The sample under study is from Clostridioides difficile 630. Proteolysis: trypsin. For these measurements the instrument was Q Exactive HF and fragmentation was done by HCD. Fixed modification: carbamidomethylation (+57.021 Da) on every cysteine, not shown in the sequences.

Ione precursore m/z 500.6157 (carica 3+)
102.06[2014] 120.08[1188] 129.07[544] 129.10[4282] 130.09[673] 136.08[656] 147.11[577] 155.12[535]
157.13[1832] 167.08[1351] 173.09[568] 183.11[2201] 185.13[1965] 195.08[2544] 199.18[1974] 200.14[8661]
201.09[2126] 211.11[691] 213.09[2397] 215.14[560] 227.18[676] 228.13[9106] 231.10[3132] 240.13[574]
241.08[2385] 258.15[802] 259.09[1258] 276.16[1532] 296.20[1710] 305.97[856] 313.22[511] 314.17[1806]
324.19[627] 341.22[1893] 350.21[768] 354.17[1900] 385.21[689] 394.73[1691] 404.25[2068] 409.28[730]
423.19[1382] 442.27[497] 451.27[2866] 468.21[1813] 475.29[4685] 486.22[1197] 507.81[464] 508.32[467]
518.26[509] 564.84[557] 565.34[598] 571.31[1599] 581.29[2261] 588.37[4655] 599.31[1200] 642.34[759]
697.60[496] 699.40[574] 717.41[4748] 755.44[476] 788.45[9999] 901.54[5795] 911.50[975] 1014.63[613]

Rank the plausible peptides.
EELNILAEIAKEK, 99%

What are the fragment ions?
a(1) at 102.06 | y(1)-H2O at 129.10 | y(1)-NH3 at 130.09 | y(1) at 147.11 | internal-LA-CO at 157.13 | internal-AE-CO at 173.09 | internal-LA at 185.13 | internal-IL-CO at 199.18 | internal-AK at 200.14 | internal-AE at 201.09 | internal-IL at 227.18 | internal-LN at 228.13 | a(2) at 231.10 | b(2)-H2O at 241.08 | y(2)-H2O at 258.15 | b(2) at 259.09 | y(2) at 276.16 | internal-IAK at 313.22 | internal-LAE at 314.17 | internal-LNI at 341.22 | y(6)-H2O²⁺ at 350.21 | b(3)-H2O at 354.17 | internal-AEIA at 385.21 | y(7)²⁺ at 394.73 | y(3) at 404.25 | y(8)-H2O²⁺ at 442.27 | y(8)²⁺ at 451.27 | b(4)-H2O at 468.21 | y(4) at 475.29 | b(4) at 486.22 | y(10)²⁺ at 564.84 | y(10)²⁺ M+1 at 565.34 | a(5) at 571.31 | b(5)-H2O at 581.29 | y(5) at 588.37 | b(5) at 599.31 | y(6)-H2O at 699.40 | y(6) at 717.41 | y(7) at 788.45 | y(8) at 901.54 | y(9) at 1014.63

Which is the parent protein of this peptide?
Aminotransferase (aspB, Q18BK6), residues 182 to 194.

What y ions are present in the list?
y1, y2, y3, y4, y5, y6, y7, y8, y9 and y10.